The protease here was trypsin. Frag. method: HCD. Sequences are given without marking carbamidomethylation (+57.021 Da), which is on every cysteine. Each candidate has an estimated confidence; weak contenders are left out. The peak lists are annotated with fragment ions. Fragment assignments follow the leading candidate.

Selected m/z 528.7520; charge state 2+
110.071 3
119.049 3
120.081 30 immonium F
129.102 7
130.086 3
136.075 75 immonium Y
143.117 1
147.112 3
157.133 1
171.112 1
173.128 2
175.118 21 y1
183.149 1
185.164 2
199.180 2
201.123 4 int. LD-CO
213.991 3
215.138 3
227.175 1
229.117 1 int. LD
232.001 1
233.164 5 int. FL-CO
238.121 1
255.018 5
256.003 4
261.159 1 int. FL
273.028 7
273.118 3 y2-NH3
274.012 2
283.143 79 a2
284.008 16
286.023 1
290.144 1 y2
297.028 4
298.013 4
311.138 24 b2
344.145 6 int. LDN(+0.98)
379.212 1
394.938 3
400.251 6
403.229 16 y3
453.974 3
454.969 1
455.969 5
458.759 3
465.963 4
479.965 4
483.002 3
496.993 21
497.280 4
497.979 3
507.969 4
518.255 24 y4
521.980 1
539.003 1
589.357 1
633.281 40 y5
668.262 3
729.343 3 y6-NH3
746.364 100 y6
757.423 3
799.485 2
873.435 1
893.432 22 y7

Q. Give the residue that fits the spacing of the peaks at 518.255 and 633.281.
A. The observed gap, 115.026, agrees with the residue mass of aspartate (D), 115.027.

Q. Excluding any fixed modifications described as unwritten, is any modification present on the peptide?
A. Yes, the peptide is modified: deamidation on N5.

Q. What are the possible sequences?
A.
1) YFLDN(+0.98)LDR - very high

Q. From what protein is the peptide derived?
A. Guanine nucleotide-binding protein subunit alpha-12 (GNA12, Q03113), residues 181 to 188.

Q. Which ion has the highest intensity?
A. The peak at m/z 746.364 comes from y6, that is, the last 6 residues (LDNLDR), charge 1+.